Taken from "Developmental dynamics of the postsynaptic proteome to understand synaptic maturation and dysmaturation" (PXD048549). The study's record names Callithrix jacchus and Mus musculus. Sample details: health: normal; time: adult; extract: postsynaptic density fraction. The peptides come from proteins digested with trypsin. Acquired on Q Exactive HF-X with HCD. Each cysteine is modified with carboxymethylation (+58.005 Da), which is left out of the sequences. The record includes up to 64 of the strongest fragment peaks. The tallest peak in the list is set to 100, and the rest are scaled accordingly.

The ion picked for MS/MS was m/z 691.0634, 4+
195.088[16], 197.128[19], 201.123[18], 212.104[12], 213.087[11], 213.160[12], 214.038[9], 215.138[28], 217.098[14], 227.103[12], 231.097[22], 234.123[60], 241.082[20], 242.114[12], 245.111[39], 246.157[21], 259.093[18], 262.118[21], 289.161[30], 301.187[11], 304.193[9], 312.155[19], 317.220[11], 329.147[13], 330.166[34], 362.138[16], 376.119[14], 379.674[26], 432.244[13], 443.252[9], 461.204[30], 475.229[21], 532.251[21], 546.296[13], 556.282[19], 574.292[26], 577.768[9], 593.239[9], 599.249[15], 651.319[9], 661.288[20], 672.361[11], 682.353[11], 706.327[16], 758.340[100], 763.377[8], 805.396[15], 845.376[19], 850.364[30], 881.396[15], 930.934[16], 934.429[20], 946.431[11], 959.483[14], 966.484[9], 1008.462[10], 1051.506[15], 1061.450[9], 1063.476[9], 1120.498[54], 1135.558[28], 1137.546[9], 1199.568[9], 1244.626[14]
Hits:
- EEPVGEHKDPVPAWEDTSPEQDNR - very likely, 90%
Mods: none
Theoretical neutral mass: 2760.2263 Da
Mass error: -0.7 ppm
Cleavages seen: 8 of 23
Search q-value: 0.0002
Species: Callithrix jacchus
Neutral mass: 2760.224 Da
Residues the ladder does not order: P3-E15, Q21-D22, N23-R24
Fragment annotation:
| m/z | ion |
|---|---|
| 758.340 | y6 |
| 289.161 | y2 |
| 379.674 | y6 2+ |
| 231.097 | a2 |
| 532.251 | y4 |
| 661.288 | y5 |
| 241.082 | b2-H2O |
| 845.376 | y7 |
| 312.155 | int. DPV |
| 259.093 | b2 |
| 599.249 | int. PAWED |
| 946.431 | y8 |
| 1061.450 | y9 |
| 1199.568 | b11-H2O |